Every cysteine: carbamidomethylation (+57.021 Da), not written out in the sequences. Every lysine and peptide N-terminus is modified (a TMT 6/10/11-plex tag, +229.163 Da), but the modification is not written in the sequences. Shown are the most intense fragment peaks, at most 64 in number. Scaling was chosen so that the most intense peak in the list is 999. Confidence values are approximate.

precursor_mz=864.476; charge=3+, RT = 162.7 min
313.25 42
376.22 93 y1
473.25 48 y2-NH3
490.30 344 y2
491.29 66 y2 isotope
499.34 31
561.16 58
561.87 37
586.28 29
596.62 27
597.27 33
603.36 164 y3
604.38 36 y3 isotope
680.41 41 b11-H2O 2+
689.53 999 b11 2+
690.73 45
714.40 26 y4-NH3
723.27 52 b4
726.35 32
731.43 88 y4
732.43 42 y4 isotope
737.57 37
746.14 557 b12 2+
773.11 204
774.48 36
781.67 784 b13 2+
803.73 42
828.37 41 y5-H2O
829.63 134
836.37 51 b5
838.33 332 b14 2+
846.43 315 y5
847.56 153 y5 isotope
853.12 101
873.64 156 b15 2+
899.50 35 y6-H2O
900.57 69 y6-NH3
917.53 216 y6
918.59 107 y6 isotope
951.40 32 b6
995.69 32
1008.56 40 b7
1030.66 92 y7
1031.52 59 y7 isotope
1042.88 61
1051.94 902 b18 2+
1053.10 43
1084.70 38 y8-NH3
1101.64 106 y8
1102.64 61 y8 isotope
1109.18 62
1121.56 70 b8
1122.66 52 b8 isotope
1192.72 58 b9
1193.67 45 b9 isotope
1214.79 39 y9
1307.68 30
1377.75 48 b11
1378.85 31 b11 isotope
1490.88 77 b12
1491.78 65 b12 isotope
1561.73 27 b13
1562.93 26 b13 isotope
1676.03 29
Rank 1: QSDYIN[+0.9840]GLANAIALADQLNK (confidence 0.98)
Molecular formula: C108[13C]8H189N27[15N]2O37; Theoretical neutral mass: 2590.4008 Da; Share of listed intensity explained: 85%; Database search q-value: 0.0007; Protein: Niemann-Pick type protein 1B (PAPYR_1949, A0ABQ8UVJ2); Organism: Paratrimastix pyriformis; Order taken from the database: Q1-Y4, N10-A11

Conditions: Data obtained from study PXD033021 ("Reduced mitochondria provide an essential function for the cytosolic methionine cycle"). This one is from Paratrimastix pyriformis. Experimental condition: material: cells; tmt channels: differential centrifugation subcellular fractions (LOPIT). The peptides result from digestion with trypsin. Fragmentation was carried out by CID, with Orbitrap Fusion as the instrument. Fragments were measured at unit resolution, so match them within 0.5 m/z.